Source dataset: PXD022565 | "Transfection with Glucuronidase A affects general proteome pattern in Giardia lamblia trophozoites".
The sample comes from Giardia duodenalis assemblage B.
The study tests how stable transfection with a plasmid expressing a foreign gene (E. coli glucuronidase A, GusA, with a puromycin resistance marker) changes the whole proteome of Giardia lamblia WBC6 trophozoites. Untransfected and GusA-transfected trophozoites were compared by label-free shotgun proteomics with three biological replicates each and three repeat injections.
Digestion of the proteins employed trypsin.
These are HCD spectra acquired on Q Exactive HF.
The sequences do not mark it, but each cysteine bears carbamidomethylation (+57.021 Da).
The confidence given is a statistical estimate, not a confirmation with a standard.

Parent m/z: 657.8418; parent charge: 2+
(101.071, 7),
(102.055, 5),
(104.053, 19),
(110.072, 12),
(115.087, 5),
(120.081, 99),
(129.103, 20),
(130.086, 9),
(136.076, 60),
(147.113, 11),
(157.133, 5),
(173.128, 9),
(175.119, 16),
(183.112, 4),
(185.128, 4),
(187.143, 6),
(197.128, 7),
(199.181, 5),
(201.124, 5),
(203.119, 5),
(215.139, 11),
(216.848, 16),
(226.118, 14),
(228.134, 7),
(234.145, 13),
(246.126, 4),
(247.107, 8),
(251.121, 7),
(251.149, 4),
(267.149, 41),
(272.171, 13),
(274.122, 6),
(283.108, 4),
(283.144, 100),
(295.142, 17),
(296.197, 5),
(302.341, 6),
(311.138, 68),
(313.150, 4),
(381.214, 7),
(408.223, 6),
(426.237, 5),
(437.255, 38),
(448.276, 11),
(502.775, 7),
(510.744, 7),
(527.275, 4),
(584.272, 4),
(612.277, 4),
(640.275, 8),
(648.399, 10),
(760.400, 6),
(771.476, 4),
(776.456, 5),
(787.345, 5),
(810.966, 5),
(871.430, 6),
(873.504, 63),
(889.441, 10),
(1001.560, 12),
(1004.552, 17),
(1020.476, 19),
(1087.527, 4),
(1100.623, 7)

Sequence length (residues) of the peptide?
A total of 11 residues.

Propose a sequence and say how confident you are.
YFMPQSITLSK, near certain, 99%

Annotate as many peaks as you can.
147.113 (y1), 234.145 (y2), 448.276 (y4), 648.399 (y6), 776.456 (y7), 873.504 (y8), 437.255 (y8^2), 1004.552 (y9), 502.775 (y9^2), 311.138 (b2), 129.103 (y1-18), 130.086 (y1-17), 283.144 (a2), 173.128 (int SI-28), 183.112 (int SI-18), 187.143 (int IT-28), 197.128 (int IT-18), 201.124 (int SI), 215.139 (int IT), 226.118 (int PQ), 313.150 (int PQS), 426.237 (int PQSI), 101.071 (Q immonium), 104.053 (M immonium), 120.081 (F immonium), 136.076 (Y immonium)
Another precursor seems to contribute: FFMEEHLFSK, 2+, precursor 657.81. Ions: 295.142 (b2), 381.214 (y3), 760.400 (y6), 889.441 (y7), 1020.476 (y8)